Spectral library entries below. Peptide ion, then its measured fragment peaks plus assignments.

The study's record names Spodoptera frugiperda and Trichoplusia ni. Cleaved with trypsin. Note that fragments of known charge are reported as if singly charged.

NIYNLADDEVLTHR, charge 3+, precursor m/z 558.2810
110.07 -> 0.04 imm H
120.08 -> 0.16
129.10 -> 0.09
136.08 -> 0.42 imm Y
141.10 -> 0.12
147.11 -> 0.03
155.12 -> 0.21
157.13 -> 0.03 int. LA-CO
158.09 -> 0.02 y1-NH3
159.09 -> 0.02
175.12 -> 0.22 y1
183.11 -> 0.19
183.15 -> 0.05
185.13 -> 0.03 int. LA
185.17 -> 0.02
200.14 -> 1.00 a2
201.12 -> 0.02
211.11 -> 0.02 b2-NH3
211.14 -> 0.03
214.12 -> 0.02
215.14 -> 0.02 int. LT
228.13 -> 0.19 b2
233.09 -> 0.09
233.16 -> 0.14
245.08 -> 0.03 int. DE
250.12 -> 0.04 int. YN-CO
258.16 -> 0.03
261.09 -> 0.08
261.16 -> 0.05
278.11 -> 0.39 int. YN
287.14 -> 0.02
295.15 -> 0.03 y2-NH3
299.17 -> 0.02 int. NLA
312.18 -> 0.08 y2
346.18 -> 0.05
357.15 -> 0.02
360.10 -> 0.02 int. DDE
373.19 -> 0.02 b3-H2O
385.14 -> 0.02
391.20 -> 0.10 b3
396.20 -> 0.02 y3-NH3
401.18 -> 0.04
413.23 -> 0.18 y3
417.21 -> 0.04
526.31 -> 0.22 y4
556.32 -> 0.02
574.33 -> 0.09
581.33 -> 0.04
584.35 -> 0.03
625.38 -> 0.12 y5
736.41 -> 0.03 y6-H2O
754.42 -> 0.12 y6
831.42 -> 0.04
843.39 -> 0.02
855.51 -> 0.04
869.45 -> 0.16 y7
984.47 -> 0.29 y8
990.46 -> 0.05
1037.49 -> 0.04 y9-H2O
1055.51 -> 0.35 y9
1065.49 -> 0.04
1168.60 -> 0.11 y10
1200.59 -> 0.03
1282.63 -> 0.02 y11
Match confidence: high

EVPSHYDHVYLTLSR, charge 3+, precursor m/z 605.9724
110.07 -> 0.67 imm H
120.08 -> 0.66
129.10 -> 0.15
130.09 -> 0.08
133.04 -> 0.07
136.08 -> 0.62 imm Y
147.11 -> 0.13
156.10 -> 0.09
158.09 -> 0.20 y1-NH3
159.08 -> 0.07
159.11 -> 0.32
175.12 -> 0.47 y1
183.11 -> 0.45
185.16 -> 0.09
187.11 -> 0.12
200.14 -> 0.28
201.12 -> 1.00 a2
210.12 -> 0.10
211.11 -> 0.08 b2-H2O
215.11 -> 0.16
221.09 -> 0.11
225.10 -> 0.14
228.13 -> 0.25
229.12 -> 0.09 b2
234.12 -> 0.13
262.12 -> 0.07
288.20 -> 0.08
301.16 -> 0.11
304.14 -> 0.07
341.19 -> 0.11
358.17 -> 0.08
362.18 -> 0.37
375.20 -> 0.10
416.16 -> 0.14 int. HYD
456.22 -> 0.11
476.28 -> 0.26 y4
506.24 -> 0.18
528.29 -> 0.10
541.35 -> 0.16
569.31 -> 0.14
571.30 -> 0.11
588.33 -> 0.92
589.30 -> 0.72
590.37 -> 0.08
600.24 -> 0.11 int. PSHYD
667.31 -> 0.14
682.39 -> 0.10
709.31 -> 0.23
737.30 -> 0.55 int. PSHYDH
752.43 -> 0.65 y6
798.35 -> 0.14
808.37 -> 0.08
836.37 -> 0.23
842.42 -> 0.16
851.50 -> 0.17 y7
919.40 -> 0.12
947.40 -> 0.08 b8-H2O
988.56 -> 0.19 y8
1046.51 -> 0.07
1103.59 -> 0.16 y9
1266.65 -> 0.21 y10
1403.71 -> 0.19 y11
1490.74 -> 0.14 y12
1587.79 -> 0.23 y13
Match confidence: high

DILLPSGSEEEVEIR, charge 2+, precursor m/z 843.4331
110.07 -> 0.06
115.09 -> 0.01
120.08 -> 0.04
129.10 -> 0.03
130.09 -> 0.01
136.08 -> 0.03
143.12 -> 0.01
147.11 -> 0.02
157.10 -> 0.03 int. PS-CO
173.13 -> 0.03
175.12 -> 0.08 y1
183.06 -> 0.01
183.15 -> 0.02 int. LP-CO
185.09 -> 0.04 int. PS
185.13 -> 0.01
197.13 -> 0.01
199.18 -> 0.04 int. IL-CO
201.12 -> 0.26 a2
211.14 -> 0.01 int. LP
213.09 -> 0.01
215.14 -> 0.01
226.12 -> 0.02
227.18 -> 0.02 int. IL
229.12 -> 0.68 b2
237.13 -> 0.01
242.15 -> 0.01
276.10 -> 0.01
276.16 -> 0.01
288.20 -> 0.11 y2
297.18 -> 0.06
324.19 -> 0.01 b3-H2O
329.14 -> 0.01 int. PSGS
342.20 -> 0.40 b3
368.25 -> 0.01
417.25 -> 0.02 y3
455.29 -> 0.01 b4
458.19 -> 0.01 int. PSGSE
516.31 -> 0.04 y4
645.36 -> 0.04 y5
716.27 -> 0.02
774.40 -> 0.05 y6
815.33 -> 0.01
903.45 -> 0.03 y7
944.38 -> 0.02
990.48 -> 0.03 y8
1047.50 -> 0.09 y9
1057.46 -> 0.01
1112.54 -> 0.03
1134.53 -> 0.12 y10
1183.56 -> 0.01
1195.56 -> 0.01
1213.56 -> 0.09 y11-H2O
1231.58 -> 1.00 y11
1344.66 -> 0.06 y12
Match confidence: high

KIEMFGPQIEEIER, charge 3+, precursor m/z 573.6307
115.09 -> 0.22
120.08 -> 0.29 imm F
127.09 -> 0.16 int. GP-CO
129.10 -> 0.24
131.08 -> 0.07
136.08 -> 0.13
141.10 -> 0.06
155.08 -> 0.23 int. GP
158.09 -> 0.07 y1-NH3
159.08 -> 0.09
172.11 -> 0.10
174.07 -> 0.09
175.12 -> 0.61 y1
183.15 -> 0.52
190.05 -> 0.06
197.13 -> 0.07
200.14 -> 0.13
211.14 -> 0.17
215.14 -> 0.10 int. IE-CO
226.12 -> 0.27 int. PQ
234.11 -> 0.07
243.13 -> 0.12 int. IE
256.13 -> 0.19
259.09 -> 0.07 int. EE
269.12 -> 0.06
283.14 -> 0.11 int. GPQ
287.13 -> 0.08 y2-NH3
294.18 -> 0.08
304.16 -> 0.13 y2
341.22 -> 0.07
371.23 -> 0.07 b3
372.18 -> 0.07 int. IEE
417.24 -> 0.23 y3
435.27 -> 0.21
486.76 -> 0.23
495.77 -> 0.21
502.27 -> 0.10 b4
516.27 -> 0.05
528.28 -> 0.08 y4-H2O
546.29 -> 0.38 y4
550.30 -> 0.15
629.36 -> 0.06
649.34 -> 0.09 b5
651.40 -> 0.07
657.32 -> 0.14 y5-H2O
675.33 -> 0.76 y5
678.36 -> 0.05 a6
679.34 -> 0.27
688.87 -> 0.06
689.36 -> 0.06
706.36 -> 0.45 b6
780.39 -> 1.00
788.41 -> 0.57 y6
820.44 -> 0.07
875.46 -> 0.05
893.47 -> 0.39
899.45 -> 0.28 y7-NH3
916.47 -> 0.10 y7
931.47 -> 0.22 b8
978.49 -> 0.08
990.53 -> 0.14
996.50 -> 0.10 y8-NH3
1013.53 -> 0.05 y8
1491.75 -> 0.20
Match confidence: high

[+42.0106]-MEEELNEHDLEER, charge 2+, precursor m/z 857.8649
110.07 -> 0.23 imm H
120.08 -> 0.15
129.10 -> 0.07
136.08 -> 0.29
146.06 -> 0.21 a1
156.08 -> 0.06
169.10 -> 0.07
171.11 -> 0.06
174.06 -> 0.42 b1
175.12 -> 0.37 y1
180.10 -> 0.06
199.11 -> 0.07
201.12 -> 0.06
219.15 -> 0.08
228.10 -> 0.06
228.13 -> 0.11 int. LN
229.15 -> 1.00
231.10 -> 0.11 int. EE-CO
241.08 -> 0.24 int. EE-H2O
247.14 -> 0.07
259.09 -> 0.62 int. EE
275.12 -> 0.07
277.15 -> 0.08
298.10 -> 0.19
298.14 -> 0.07
303.10 -> 0.38 b2
304.16 -> 0.41 y2
330.20 -> 0.17
370.12 -> 0.18 int. EEE-H2O
379.15 -> 0.06
388.13 -> 0.20 int. EEE
397.17 -> 0.11
432.14 -> 0.27 b3
433.20 -> 0.10 y3
496.24 -> 0.15
502.23 -> 0.10
546.29 -> 0.35 y4
561.18 -> 0.16 b4
567.27 -> 0.29
642.29 -> 0.09 y10^2
661.31 -> 0.24 y5
674.29 -> 0.10
701.29 -> 0.06
735.37 -> 0.06
773.39 -> 0.19
796.33 -> 0.08
798.37 -> 0.49 y6
829.36 -> 0.14
864.40 -> 0.08
874.44 -> 0.07
909.41 -> 0.12 y7-H2O
921.43 -> 0.07
927.41 -> 0.23 y7
978.45 -> 0.08
1024.43 -> 0.06 y8-NH3
1035.46 -> 0.14
1041.46 -> 0.58 y8
1154.54 -> 0.11 y9
1154.55 -> 0.31
1198.53 -> 0.07
1265.56 -> 0.11 y10-H2O
1283.58 -> 0.22 y10
1394.62 -> 0.12 y11-H2O
1412.62 -> 0.10 y11
Match confidence: high

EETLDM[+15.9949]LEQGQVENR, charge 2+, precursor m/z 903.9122
136.08 -> 0.76
175.12 -> 0.54 y1
187.14 -> 0.20 int. TL-CO
192.10 -> 0.12
213.09 -> 0.13
215.14 -> 0.12 int. TL
216.10 -> 0.10
230.08 -> 0.24
231.10 -> 0.18 a2
237.12 -> 0.19
241.08 -> 0.19 b2-H2O
247.11 -> 0.22
259.09 -> 0.31 b2
263.07 -> 0.32 int. DM[+15.9949]
265.12 -> 0.12
272.14 -> 0.13 y2-NH3
289.16 -> 0.69 y2
303.18 -> 0.22
311.11 -> 0.12
324.12 -> 0.23
330.17 -> 0.25 int. TLD
342.13 -> 0.59 b3-H2O
360.14 -> 0.22 b3
374.21 -> 0.29
376.15 -> 0.31 int. LDM[+15.9949]
409.21 -> 0.12
410.17 -> 0.13
418.20 -> 0.53 y3
427.22 -> 0.11
455.21 -> 0.15 b4-H2O
477.20 -> 0.11 int. TLDM[+15.9949]
517.27 -> 0.39 y4
552.23 -> 0.12
570.24 -> 0.24 b5-H2O
587.33 -> 0.25
645.33 -> 0.09 y5
646.35 -> 0.11
702.35 -> 0.94 y6
716.37 -> 0.22
813.39 -> 0.33 y7-NH3
829.45 -> 0.20
830.41 -> 0.83 y7
885.44 -> 0.13
886.43 -> 0.25
912.49 -> 0.20
941.44 -> 0.11 y8-H2O
942.43 -> 0.14 y8-NH3
959.45 -> 1.00 y8
976.49 -> 0.13
1041.53 -> 0.23
1072.54 -> 0.69 y9
1105.53 -> 0.13
1107.57 -> 0.16
1155.57 -> 0.45 y10-CH4SO
1170.57 -> 0.35
1219.58 -> 0.14 y10
1234.57 -> 0.15
1253.61 -> 0.14
1270.60 -> 0.67 y11-CH4SO
1317.60 -> 0.16
1334.60 -> 0.21 y11
1383.68 -> 0.10 y12-CH4SO
1416.67 -> 0.12
1740.95 -> 0.61
Match confidence: high